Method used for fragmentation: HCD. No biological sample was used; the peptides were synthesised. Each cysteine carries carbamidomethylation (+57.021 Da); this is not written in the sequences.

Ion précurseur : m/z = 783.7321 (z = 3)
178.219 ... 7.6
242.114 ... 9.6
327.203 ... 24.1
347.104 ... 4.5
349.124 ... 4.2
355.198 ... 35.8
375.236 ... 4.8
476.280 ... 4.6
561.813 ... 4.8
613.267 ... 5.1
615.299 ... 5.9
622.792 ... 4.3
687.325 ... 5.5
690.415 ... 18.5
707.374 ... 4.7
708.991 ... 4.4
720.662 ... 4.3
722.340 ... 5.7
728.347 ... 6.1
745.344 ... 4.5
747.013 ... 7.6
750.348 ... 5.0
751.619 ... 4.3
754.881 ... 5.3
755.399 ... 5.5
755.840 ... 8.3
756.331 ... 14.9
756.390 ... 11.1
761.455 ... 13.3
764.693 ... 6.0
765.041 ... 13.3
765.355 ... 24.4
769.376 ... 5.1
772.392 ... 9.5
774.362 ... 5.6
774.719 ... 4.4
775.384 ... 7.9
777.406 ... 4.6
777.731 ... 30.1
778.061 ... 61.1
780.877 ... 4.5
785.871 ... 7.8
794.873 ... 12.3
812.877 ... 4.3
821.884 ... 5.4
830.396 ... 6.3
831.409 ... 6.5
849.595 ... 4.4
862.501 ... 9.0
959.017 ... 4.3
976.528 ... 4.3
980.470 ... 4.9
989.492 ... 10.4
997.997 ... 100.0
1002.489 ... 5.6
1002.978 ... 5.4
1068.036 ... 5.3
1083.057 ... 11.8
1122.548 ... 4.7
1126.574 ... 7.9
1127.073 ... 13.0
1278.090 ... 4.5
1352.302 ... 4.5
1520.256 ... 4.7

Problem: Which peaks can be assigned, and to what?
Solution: y(3) +ISR = 375.236, y(4) +T = 476.280, y(6) +TL = 690.415, y(7) +A = 761.455, y(8) +T = 862.501, y(19)²⁺ = 997.997, y(21)²⁺ +GI = 1083.057, y(22)²⁺ +S = 1126.574, b(3) +PSG = 242.114, b(4) +I = 355.198, b(12)²⁺ = 615.299, b(14)²⁺ +SG = 687.325, b(16)²⁺ +NT = 794.873, b(17)²⁺ +A = 830.396, y(19)-NH3²⁺ = 989.492, b(16)-H2O²⁺ = 785.871, b(17)-NH3²⁺ = 821.884, a(4) = 327.203, precursor-H2O³⁺ = 777.731, precursor-NH3³⁺ = 778.061, y(22)²⁺+i = 1127.073

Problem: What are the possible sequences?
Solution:
1. PSGIPERFSGSNSGNTATLTISR: secure

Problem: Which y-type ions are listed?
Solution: y3, y4, y6, y7, y8, y19, y21 and y22.

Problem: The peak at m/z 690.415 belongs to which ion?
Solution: m/z 690.415 is y(6): the last 6 residues (TLTISR), charge 1+.

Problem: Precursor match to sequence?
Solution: +1.0 ppm, based on a calculated m/z of 783.7313.